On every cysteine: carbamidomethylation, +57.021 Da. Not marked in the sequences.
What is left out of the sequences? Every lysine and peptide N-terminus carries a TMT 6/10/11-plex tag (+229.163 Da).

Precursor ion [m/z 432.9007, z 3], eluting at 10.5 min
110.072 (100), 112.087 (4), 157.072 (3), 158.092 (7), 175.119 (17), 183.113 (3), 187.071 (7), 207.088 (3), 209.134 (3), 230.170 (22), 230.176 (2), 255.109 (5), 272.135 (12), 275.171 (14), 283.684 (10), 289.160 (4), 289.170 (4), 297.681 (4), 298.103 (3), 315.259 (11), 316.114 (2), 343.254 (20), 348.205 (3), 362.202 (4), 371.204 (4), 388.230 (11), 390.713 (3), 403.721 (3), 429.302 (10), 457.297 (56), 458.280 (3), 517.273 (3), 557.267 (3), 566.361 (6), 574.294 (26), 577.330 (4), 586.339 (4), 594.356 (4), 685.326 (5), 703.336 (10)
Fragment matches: 175.119 y1 +R | 289.160 y2 +N | 388.230 y3 +V | 517.273 y4 +E | 574.294 y5 +G | 703.336 y6 +E | 343.254 b1 +I | 457.297 b2 +N | 594.356 b3 +H | 297.681 b3(2+) | 362.202 b4(2+) +E | 390.713 b5(2+) +G | 158.092 y1-17 | 272.135 y2-17 | 371.204 y3-17 | 557.267 y5-17 | 685.326 y6-18 | 577.330 b3-17 | 289.170 b3-17(2+) | 315.259 a1 | 429.302 a2 | 566.361 a3 | 187.071 internal-EG | 298.103 internal-EGE-18 | 316.114 internal-EGE | 110.072 immonium H | 112.087 immonium R-17 | 230.170 intact tag
Rank 1: INHEGEVNR
Chance of being right: 99%
Modified residues: only the fixed ones | Calculated mass: 1295.6785 Da | Explained intensity: 87% | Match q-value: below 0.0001 | Neutral mass: 1295.680 Da | Order taken from the database: none

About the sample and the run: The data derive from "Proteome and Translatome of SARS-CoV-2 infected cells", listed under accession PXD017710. The sample material stems from Homo sapiens. Recorded for this sample: run type: fraction series; material: cells; fraction: 2. Enzymatic digestion was performed using trypsin. Peptides were fragmented with HCD and the spectra were recorded on Q Exactive HF.